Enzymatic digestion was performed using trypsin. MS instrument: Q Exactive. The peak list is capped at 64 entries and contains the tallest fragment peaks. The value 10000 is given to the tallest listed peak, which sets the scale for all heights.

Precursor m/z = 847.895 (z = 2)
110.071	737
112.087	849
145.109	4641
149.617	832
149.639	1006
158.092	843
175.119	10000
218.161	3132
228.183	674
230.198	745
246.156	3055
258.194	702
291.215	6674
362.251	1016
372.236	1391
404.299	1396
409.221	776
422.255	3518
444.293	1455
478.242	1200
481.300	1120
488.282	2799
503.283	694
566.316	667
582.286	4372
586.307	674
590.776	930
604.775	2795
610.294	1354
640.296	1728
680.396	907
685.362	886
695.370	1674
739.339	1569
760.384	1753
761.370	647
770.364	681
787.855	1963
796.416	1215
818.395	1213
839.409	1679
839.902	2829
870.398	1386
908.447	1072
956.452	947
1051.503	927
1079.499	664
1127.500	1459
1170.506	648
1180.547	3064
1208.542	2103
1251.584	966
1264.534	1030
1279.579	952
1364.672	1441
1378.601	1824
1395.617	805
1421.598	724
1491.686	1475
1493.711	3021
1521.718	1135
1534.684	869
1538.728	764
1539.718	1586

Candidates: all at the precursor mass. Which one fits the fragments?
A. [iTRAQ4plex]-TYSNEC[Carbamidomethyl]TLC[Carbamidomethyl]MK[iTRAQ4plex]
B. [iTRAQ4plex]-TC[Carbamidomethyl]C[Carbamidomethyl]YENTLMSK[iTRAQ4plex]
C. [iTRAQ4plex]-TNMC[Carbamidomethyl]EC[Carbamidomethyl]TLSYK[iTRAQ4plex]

Pick A, [iTRAQ4plex]-TYSNEC[Carbamidomethyl]TLC[Carbamidomethyl]MK[iTRAQ4plex]. The number of matched b and y ions is 10 for A, 2 for B and 2 for C.

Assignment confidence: 99%
Peaks accounted for: tag ion 145.109, a1 218.161, b1 246.156, y1 291.215, b2 409.221, y2 422.255, b3-18 478.242, y3 582.286, b4 610.294, y4 695.370, b5 739.339, y5 796.416, y6 956.452